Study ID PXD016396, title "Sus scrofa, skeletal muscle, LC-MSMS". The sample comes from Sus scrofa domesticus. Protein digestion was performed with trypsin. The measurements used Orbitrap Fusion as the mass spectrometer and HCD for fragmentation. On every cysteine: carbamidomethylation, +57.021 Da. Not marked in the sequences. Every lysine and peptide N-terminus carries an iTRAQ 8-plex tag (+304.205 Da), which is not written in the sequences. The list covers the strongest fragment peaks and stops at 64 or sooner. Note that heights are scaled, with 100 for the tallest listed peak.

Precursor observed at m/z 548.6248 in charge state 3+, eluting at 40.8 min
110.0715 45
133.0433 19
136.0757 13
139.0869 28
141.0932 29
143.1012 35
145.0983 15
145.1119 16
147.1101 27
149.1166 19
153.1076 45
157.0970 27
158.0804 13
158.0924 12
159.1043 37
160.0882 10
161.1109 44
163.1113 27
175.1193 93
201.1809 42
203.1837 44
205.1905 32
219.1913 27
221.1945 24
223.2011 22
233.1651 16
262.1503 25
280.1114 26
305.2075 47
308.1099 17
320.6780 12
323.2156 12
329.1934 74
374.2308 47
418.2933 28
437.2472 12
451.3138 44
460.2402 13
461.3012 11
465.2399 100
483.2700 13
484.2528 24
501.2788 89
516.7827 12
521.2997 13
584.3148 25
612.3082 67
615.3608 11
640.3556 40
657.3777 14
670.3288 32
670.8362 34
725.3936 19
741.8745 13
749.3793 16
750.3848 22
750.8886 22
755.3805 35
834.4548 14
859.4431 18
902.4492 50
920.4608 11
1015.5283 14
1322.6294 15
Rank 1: CFIFDRPTQR
Probability: 0.99
Modified residues: only the fixed ones
Formula: C66[13C]7H114N21[15N]O19S
Calculated monoisotopic mass: 1642.8557 Da
Error: -1.9 ppm
Explained intensity: 40%
Bond coverage: 6 of 9
Source protein: Guanylate binding protein 1 (GBP1, W5TZE9)
Taxon: Sus scrofa
Ions assigned: {"imm C(cam)": 133.04, "y1-NH3": 158.09, "y1": 175.12, "y5-NH3²⁺": 320.68, "y5²⁺": 329.19, "a1": 437.25, "y7²⁺": 460.24, "b1": 465.24, "y4-H2O": 483.27, "y4-NH3": 484.25, "y4": 501.28, "y8²⁺": 516.78, "a2": 584.31, "b2": 612.31, "y5-NH3": 640.36, "y5": 657.38, "b3": 725.39, "y6-NH3": 755.38, "y7-NH3": 902.45, "y8-NH3": 1015.53}